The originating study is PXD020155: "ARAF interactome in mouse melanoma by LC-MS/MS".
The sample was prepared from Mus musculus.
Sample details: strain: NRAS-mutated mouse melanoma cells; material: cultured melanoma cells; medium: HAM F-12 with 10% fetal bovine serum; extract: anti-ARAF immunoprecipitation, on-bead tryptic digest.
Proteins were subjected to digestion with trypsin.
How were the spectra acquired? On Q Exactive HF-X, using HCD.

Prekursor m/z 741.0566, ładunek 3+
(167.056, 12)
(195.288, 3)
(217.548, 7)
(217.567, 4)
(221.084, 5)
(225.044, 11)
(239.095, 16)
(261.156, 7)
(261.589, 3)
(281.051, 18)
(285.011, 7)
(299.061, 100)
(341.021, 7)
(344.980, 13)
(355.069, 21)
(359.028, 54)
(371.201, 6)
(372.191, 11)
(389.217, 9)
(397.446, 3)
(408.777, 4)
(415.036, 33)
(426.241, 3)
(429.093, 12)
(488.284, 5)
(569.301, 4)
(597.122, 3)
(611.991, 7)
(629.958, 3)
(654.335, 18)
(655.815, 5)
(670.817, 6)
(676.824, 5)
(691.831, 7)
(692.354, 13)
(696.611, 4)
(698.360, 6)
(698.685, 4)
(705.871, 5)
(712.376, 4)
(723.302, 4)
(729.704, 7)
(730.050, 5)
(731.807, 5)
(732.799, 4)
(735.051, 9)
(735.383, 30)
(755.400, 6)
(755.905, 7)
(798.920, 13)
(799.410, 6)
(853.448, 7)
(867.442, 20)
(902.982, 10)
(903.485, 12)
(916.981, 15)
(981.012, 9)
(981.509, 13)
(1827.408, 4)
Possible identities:
- RQGNERQTAQQIVSHVQNK, probability 90%
Mods: none | Theoretical neutral mass: 2220.1472 Da | Precursor error: +0.4 ppm | Intensity explained: 25% | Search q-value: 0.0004 | Species: Mus musculus | Precursor neutral mass: 2220.148 Da | Residues whose order the peaks leave open: R1-I12, N18-K19
Fragment matches: 735.383 (prec-NH3 3+); 867.442 (b15 2+); 916.981 (b16 2+); 798.920 (b14 2+); 981.509 (b17 2+ 13C); 372.191 (y3-NH3); 981.012 (b17 2+); 735.051 (prec-H2O 3+); 389.217 (y3); 261.156 (y2); 755.905 (b13 2+ 13C); 755.400 (b13 2+); 705.871 (b12 2+); 488.284 (y4); 712.376 (y6)